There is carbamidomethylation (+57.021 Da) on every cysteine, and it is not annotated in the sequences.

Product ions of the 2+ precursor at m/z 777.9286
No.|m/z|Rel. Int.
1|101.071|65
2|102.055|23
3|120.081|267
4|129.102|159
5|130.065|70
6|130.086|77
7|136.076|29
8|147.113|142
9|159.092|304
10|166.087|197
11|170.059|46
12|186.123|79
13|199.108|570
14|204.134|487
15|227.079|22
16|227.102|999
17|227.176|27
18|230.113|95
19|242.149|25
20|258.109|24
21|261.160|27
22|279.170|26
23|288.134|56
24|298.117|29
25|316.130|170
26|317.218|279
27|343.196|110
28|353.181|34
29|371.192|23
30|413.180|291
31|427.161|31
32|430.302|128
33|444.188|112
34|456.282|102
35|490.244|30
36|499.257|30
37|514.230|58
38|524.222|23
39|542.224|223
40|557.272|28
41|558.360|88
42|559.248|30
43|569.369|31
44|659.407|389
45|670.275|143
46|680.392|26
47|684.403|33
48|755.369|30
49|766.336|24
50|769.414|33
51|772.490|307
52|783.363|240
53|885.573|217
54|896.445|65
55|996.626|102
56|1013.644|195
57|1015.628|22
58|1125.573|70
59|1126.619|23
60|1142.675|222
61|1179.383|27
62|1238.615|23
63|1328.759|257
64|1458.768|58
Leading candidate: PEWEQLITQLLGK, very strong, 99%
Elemental formula: C72H115N17O21; Calculated monoisotopic mass: 1553.8453 Da; Error: -1.7 ppm; Share of listed intensity explained: 82%; Bond coverage: 11 of 12; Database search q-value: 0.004; Protein: Myb-binding protein 1A (Mybbp1a, Q7TPV4); Location: 1047-1059; Peptide ends: one end was not made by the enzyme
Ion assignments: 101.071 -> immonium Q, 102.055 -> immonium E, 129.102 -> y1-18, 130.086 -> y1-17, 147.113 -> y1, 159.092 -> immonium W, 186.123 -> y2-18, 199.108 -> a2, 204.134 -> y2, 227.102 -> b2, 227.176 -> LI internal, 230.113 -> TQ internal, 242.149 -> QL internal, 258.109 -> EQ internal, 288.134 -> EW-28 internal, 298.117 -> EW-18 internal, 316.130 -> EW internal, 317.218 -> y3, 343.196 -> ITQ internal, 353.181 -> EQL-18 internal, 371.192 -> EQL internal, 413.180 -> b3, 430.302 -> y4, 444.188 -> WEQ internal, 456.282 -> QLIT internal, 514.230 -> a4, 542.224 -> b4, 557.272 -> WEQL internal, 558.360 -> y5, 659.407 -> y6, 670.275 -> b5, 755.369 -> a6, 766.336 -> b6-17, 769.414 -> precursor-17(2+), 772.490 -> y7, 783.363 -> b6, 885.573 -> y8, 896.445 -> b7, 1142.675 -> y10, 1328.759 -> y11

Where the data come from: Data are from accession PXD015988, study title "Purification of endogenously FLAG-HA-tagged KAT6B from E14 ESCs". In terms of species, the sample is from Mus musculus. Proteolytic enzyme: trypsin. For these measurements the instrument was Orbitrap Fusion Lumos and fragmentation was done by HCD.